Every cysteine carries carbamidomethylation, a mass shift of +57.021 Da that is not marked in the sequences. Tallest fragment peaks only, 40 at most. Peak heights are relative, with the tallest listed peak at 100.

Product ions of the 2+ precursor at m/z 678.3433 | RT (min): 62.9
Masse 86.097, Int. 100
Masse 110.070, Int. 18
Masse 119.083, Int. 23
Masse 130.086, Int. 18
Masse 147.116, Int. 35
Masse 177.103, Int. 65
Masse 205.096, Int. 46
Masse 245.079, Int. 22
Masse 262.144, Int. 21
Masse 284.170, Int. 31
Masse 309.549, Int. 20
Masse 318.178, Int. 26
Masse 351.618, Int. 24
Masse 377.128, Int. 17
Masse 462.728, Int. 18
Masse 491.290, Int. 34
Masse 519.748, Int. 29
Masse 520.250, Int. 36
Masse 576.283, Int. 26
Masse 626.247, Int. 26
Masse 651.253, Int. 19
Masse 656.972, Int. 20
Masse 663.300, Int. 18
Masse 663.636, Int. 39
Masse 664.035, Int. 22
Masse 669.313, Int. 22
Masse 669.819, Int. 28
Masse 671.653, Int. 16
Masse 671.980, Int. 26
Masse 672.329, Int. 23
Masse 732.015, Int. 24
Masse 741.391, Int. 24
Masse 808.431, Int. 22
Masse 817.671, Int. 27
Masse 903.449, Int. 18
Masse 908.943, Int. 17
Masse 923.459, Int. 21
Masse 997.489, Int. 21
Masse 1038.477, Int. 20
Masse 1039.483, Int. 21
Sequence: GFLDDEQGPIHK
Posterior probability: 0.90
Mods: none
Intensity explained: 52%
Cleavages seen: 6 of 11
Source protein: Respiratory nitrate reductase subunit beta (narH, I3R9M8)
Species: Haloferax mediterranei
Precursor neutral mass: 1354.672 Da
Order not fixed by the main ion series: G1-F2, E6-I10
Peak annotations:
86.097  Imm-L/I
110.070  Imm-H
130.086  y1-17
147.116  y1
177.103  a2
205.096  b2
284.170  y2
318.178  b3
519.748  y9^2
520.250  y9^2 13C
576.283  y10^2
669.313  prec-18^2
669.819  prec-17^2
808.431  y7
923.459  y8
1038.477  y9
1039.483  y9 13C

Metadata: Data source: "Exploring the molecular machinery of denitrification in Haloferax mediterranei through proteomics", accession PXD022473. The sample derives from Haloferax mediterranei ATCC 33500. Sample details: strain: R-4 (ATCC 33500); material: membrane fraction (detergent micelles); genotype: wild type; treatment: anaerobic with 50 mM nitrate (denitrifying); time: 6 days anaerobic incubation; medium: 20% salt water with 0.5% yeast extract; extract: Triton X-100 solubilised membrane proteins; method: reversed-phase peptide LC, positive ESI QTOF, Auto MS/MS. For digestion, trypsin was used. Fragmentation | CID.